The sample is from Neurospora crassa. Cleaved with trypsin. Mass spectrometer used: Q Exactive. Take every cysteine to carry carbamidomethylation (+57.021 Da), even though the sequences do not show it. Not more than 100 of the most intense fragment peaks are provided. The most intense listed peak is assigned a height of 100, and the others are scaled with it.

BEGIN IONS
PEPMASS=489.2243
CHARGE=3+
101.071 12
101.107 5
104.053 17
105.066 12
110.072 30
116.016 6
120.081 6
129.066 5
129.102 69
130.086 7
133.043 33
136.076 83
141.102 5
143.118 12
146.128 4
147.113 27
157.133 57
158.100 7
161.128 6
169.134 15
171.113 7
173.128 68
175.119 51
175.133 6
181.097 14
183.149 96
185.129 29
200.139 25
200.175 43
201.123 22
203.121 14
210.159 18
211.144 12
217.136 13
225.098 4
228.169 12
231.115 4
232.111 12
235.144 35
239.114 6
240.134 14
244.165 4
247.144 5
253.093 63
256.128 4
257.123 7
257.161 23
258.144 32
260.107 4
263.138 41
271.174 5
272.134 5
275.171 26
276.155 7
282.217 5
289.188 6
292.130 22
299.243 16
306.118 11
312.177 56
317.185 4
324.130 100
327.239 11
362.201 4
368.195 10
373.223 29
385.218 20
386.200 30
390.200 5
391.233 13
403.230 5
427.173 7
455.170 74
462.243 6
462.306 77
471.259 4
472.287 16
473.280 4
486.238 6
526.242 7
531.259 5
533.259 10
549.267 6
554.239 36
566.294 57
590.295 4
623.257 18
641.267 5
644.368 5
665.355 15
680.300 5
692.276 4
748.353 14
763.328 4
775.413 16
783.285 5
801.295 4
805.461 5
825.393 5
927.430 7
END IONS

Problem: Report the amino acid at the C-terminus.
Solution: Lysine, i.e. K.

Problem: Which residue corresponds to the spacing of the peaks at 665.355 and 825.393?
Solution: Observed difference: 160.038. Matching residue: cysteine (C) with carbamidomethylation. Residue mass: 160.031.

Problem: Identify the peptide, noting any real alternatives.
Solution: DHAMVSCVYQQK
Conf.: very high

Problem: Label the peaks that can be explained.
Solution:
mz,ion
147.113,y1
275.171,y2
403.230,y3
566.294,y4
665.355,y5
825.393,y6
253.093,b2
324.130,b3
455.170,b4
554.239,b5
641.267,b6
801.295,b7
129.102,y1-H2O
130.086,y1-NH3
257.161,y2-H2O
258.144,y2-NH3
385.218,y3-H2O
386.200,y3-NH3
549.267,y4-NH3
306.118,b3-H2O
623.257,b6-H2O
783.285,b7-H2O
225.098,a2
427.173,a4
526.242,a5
101.071,immonium Q
101.107,immonium K
104.053,immonium M
110.072,immonium H
133.043,immonium C(cam)
136.076,immonium Y

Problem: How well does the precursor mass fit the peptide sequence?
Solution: Calculation gives m/z 489.2236, hence an error of +1.4 ppm.